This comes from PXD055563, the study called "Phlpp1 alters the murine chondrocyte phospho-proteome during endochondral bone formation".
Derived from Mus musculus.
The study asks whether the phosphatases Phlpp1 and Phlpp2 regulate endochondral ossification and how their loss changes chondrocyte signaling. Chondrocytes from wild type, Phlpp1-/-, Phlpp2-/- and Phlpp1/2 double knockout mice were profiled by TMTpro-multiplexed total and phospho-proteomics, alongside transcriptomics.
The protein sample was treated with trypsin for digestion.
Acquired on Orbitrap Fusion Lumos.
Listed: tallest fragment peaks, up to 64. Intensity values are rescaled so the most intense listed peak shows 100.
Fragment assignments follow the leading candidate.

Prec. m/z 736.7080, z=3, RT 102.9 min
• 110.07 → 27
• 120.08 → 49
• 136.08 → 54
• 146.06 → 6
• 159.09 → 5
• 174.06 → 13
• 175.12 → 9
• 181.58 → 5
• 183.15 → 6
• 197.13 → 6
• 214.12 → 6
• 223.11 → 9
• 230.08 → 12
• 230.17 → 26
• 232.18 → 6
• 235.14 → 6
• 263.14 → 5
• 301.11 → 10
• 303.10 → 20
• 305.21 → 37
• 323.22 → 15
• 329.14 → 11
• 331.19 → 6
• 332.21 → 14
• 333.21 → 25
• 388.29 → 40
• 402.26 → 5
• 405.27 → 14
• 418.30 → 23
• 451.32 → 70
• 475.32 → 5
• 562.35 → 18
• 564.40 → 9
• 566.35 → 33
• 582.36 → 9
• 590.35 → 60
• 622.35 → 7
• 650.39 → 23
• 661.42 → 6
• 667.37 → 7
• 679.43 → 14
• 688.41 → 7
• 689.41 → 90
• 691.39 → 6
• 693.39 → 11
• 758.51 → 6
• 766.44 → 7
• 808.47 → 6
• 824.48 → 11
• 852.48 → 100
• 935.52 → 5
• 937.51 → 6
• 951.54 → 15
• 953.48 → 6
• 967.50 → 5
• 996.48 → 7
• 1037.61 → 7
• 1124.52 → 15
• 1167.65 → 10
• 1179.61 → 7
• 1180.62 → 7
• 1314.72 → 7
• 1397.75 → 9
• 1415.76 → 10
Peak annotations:
* 451.32 = y1
* 566.35 = y2
* 679.43 = y3
* 808.47 = y4
* 937.51 = y5
* 174.06 = b1
* 303.10 = b2
* 1124.52 = b6
* 661.42 = y3-H2O
* 146.06 = a1
* 691.39 = int(EK(+304.21)E)
* 693.39 = int(MEK(+304.21))
* 120.08 = immonium F
* 305.21 = cleaved tag
Assignment: (+42.01)-MEMEK(+304.21)EFEEIDK(+304.21)
Estimated probability: 0.99
PTMs: acetylation on the N-terminus, a TMTpro tag on K5 and a TMTpro tag on K12; Chemical formula: C84[13C]14H156N16[15N]4O32S2; Theoretical neutral mass: 2207.0987 Da; Mass error: +1.6 ppm; Protein's organism: Mus musculus; Neutral mass: 2207.102 Da; Order not fixed by the main ion series: M3-E6